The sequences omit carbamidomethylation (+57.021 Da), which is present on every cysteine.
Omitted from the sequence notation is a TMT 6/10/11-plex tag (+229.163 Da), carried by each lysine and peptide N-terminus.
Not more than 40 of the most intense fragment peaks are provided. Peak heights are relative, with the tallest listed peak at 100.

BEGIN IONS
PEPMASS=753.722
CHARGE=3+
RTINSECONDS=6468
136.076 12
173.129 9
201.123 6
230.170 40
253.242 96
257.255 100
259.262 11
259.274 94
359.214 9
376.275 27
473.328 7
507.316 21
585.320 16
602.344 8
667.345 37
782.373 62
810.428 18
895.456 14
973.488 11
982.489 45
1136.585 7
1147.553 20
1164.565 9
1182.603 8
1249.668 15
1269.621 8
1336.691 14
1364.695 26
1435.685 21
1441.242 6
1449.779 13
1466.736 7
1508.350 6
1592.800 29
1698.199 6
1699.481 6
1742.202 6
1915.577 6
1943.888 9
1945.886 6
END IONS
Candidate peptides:
1. ESRPAGYSSLSIDCMK: firm
Modifications: only the fixed ones
Elemental formula: C90[13C]8H161N23[15N]2O31S2
Organism: Mytilus galloprovincialis
Fragment annotation: 136.076 immonium Y, 173.129 int SL-CO, 201.123 int SL, 230.170 cleaved tag, 359.214 b1, 376.275 y1, 507.316 y2, 585.320 b3-NH3, 602.344 b3, 667.345 y3, 782.373 y4, 810.428 b6-NH3, 895.456 y5, 973.488 b7-NH3, 982.489 y6, 1147.553 b9-NH3, 1182.603 y8, 1269.621 y9, 1364.695 b11, 1592.800 b13

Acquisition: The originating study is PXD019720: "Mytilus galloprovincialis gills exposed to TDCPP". The sample analysed here came from Mytilus galloprovincialis. Mediterranean mussels were exposed for 7 and 28 days to seawater (control), an acetone solvent control, or 10 µg/L of the flame retardant TDCPP, and their gill proteomes were compared. Gill protein pools from the six treatments were labelled with TMT 6-plex, with one pool per treatment in each of three multiplexed experiments. Each experiment was split into eight high-pH reversed-phase fractions. Experimental condition: run type: fraction series; material: gills; mixed conditions: control, solvent control (acetone) and TDCPP 10 µg/L at 7 and 28 days; extract: high pH reversed-phase peptide fraction; fraction: fraction 4. Proteolysis was carried out with trypsin. Instrument: LTQ Orbitrap Elite.